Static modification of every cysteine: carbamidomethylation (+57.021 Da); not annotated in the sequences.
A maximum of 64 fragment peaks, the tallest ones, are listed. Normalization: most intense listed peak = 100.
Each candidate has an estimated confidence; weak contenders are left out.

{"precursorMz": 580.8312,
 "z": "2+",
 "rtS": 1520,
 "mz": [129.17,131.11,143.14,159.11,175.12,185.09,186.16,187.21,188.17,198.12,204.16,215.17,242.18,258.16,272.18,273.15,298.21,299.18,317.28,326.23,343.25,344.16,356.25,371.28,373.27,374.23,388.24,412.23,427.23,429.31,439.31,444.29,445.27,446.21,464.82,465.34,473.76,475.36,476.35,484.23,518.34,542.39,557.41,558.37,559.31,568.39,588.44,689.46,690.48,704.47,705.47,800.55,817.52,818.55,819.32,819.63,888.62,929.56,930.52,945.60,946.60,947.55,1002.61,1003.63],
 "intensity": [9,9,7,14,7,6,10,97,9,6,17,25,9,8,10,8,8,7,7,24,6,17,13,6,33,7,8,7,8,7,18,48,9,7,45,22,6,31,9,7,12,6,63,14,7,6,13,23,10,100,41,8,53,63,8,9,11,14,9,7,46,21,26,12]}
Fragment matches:
* 204.16 = y(2)
* 317.28 = y(3)
* 388.24 = y(4)
* 475.36 = y(5)
* 588.44 = y(6)
* 689.46 = y(7)
* 818.55 = y(8)
* 946.60 = y(9)
* 473.76 = y(9)(2+)
* 215.17 = b(2)
* 343.25 = b(3)
* 129.17 = y(1)-H2O
* 186.16 = y(2)-H2O
* 371.28 = y(4)-NH3
* 800.55 = y(8)-H2O
* 326.23 = b(3)-NH3
* 187.21 = a(2)
* 444.29 = a(4)
* 929.56 = y(9)-NH3 or a(9)
* 476.35 = y(5) iso1
* 690.48 = y(7) iso1
* 947.55 = y(9) iso1
Candidate peptides: {"TLQETISAIGK": 0.99}
Formula: C50H89N13O18
Precursor error: +2.6 ppm
Bonds covered: 8 of 10
From protein: histidine kinase (Nmar_1349, A9A2K6)
Position in protein: 364-374
Species: Nitrosopumilus maritimus
Order not fixed by the main ion series: T1-L2, G10-K11

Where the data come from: The sample is from Nitrosopumilus maritimus SCM1. The sample: strain: SCM1; material: whole cells; medium: trace metal clean medium with 1 mM ammonia. Digested with trypsin. Instrument = Orbitrap Fusion. Expect fragment mass errors of up to 0.5 m/z.